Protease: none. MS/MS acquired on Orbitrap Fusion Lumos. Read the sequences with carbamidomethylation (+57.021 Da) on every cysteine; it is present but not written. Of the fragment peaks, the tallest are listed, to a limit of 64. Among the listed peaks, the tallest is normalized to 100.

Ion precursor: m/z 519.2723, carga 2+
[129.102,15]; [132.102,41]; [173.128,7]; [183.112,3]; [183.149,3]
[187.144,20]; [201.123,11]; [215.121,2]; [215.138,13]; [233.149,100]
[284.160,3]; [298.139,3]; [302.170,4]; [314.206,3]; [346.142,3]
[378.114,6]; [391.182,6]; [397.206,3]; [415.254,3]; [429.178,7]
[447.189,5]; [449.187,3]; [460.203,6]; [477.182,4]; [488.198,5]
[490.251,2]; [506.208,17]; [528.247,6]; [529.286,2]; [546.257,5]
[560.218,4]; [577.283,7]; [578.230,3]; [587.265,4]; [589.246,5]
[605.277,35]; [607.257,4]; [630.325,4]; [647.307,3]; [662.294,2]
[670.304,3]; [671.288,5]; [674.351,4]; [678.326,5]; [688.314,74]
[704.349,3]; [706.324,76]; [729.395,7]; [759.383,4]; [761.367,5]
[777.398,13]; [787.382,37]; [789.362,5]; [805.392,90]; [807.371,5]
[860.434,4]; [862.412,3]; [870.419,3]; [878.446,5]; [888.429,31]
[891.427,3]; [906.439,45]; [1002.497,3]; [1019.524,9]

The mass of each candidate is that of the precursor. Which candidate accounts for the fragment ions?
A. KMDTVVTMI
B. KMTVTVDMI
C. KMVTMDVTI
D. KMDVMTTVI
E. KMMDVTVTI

E, which is KMMDVTVTI. Matched b and y ions: 3 for A, 2 for B, 5 for C, 5 for D and 8 for E.

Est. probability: 99%
Peak annotations: y1 at 132.10 | VT-CO internal at 173.13 | VT-H2O internal at 183.11 | VT internal at 201.12 | y2-H2O at 215.14 | y2 at 233.15 | TVT-H2O internal at 284.16 | TVT internal at 302.17 | y3-H2O at 314.21 | MDV internal at 346.14 | MMD internal at 378.11 | b3 at 391.18 | y4-H2O at 415.25 | MDVT internal at 447.19 | MMDV internal at 477.18 | b4-H2O at 488.20 | b4 at 506.21 | a5 at 577.28 | b5-H2O at 587.27 | b5 at 605.28 | a6 at 678.33 | b6-H2O at 688.31 | b6 at 706.32 | a7 at 777.40 | b7-H2O at 787.38 | b7 at 805.39 | a8 at 878.45 | b8-H2O at 888.43 | y8-H2O at 891.43 | b8 at 906.44